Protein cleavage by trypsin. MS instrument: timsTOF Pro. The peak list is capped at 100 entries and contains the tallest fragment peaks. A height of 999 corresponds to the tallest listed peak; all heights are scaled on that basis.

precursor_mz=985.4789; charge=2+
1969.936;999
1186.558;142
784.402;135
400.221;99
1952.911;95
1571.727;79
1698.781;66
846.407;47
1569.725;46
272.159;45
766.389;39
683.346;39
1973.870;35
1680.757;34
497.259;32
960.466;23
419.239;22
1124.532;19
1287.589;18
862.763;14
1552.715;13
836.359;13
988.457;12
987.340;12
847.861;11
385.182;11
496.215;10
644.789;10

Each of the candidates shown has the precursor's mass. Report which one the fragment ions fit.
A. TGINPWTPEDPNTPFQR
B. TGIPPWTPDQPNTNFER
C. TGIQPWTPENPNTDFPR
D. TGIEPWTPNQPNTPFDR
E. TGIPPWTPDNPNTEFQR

Answer: C
Series b and y, matched ions: 2 for A, 2 for B, 11 for C, 5 for D and 2 for E.

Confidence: 0.99
Identified fragments:
419.239	y3 +FPR
846.407	y7
960.466	y8 +N
1186.558	y10 +PE
1287.589	y11 +T
272.159	b3 +TGI
400.221	b4 +Q
683.346	b6 +PW
784.402	b7 +T
1124.532	b10 +PEN
1698.781	b15
1552.715	y13-H2O
766.389	b7-H2O
1680.757	b15-H2O
1969.936	prec